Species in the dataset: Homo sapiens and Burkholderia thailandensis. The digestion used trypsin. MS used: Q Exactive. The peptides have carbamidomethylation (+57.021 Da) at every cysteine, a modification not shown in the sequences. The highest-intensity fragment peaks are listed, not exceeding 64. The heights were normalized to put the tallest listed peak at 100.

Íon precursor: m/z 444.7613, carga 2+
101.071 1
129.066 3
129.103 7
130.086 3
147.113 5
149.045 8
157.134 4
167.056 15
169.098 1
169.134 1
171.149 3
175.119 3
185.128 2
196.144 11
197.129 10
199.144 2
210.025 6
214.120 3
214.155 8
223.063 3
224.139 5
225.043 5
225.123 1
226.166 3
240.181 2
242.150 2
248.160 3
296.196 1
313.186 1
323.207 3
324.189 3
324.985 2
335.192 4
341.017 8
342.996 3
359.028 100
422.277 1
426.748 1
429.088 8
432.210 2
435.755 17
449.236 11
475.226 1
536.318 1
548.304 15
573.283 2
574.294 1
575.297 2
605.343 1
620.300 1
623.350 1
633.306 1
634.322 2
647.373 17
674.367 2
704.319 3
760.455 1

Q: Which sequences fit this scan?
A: QIVVNSTK, probability 0.99

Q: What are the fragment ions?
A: 101.071 [a1] | 129.103 [y1-H2O] | 130.086 [y1-NH3] | 147.113 [y1] | 214.155 [a2] | 224.139 [b2-H2O] | 225.123 [y4^2] | 242.150 [b2] | 248.160 [y2] | 313.186 [internal VVN] | 323.207 [b3-H2O] | 324.189 [y6^2] | 335.192 [y3] | 422.277 [b4-H2O] | 432.210 [y4-NH3] | 435.755 [precursor-H2O^2] | 449.236 [y4] | 536.318 [b5-H2O] | 548.304 [y5] | 623.350 [b6-H2O] | 647.373 [y6] | 760.455 [y7]

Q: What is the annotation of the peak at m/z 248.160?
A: The peak at m/z 248.160 belongs to y2, i.e. the last 2 residues (TK), charge 1+.

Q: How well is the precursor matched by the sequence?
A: Expected m/z 444.7611; deviation +0.5 ppm.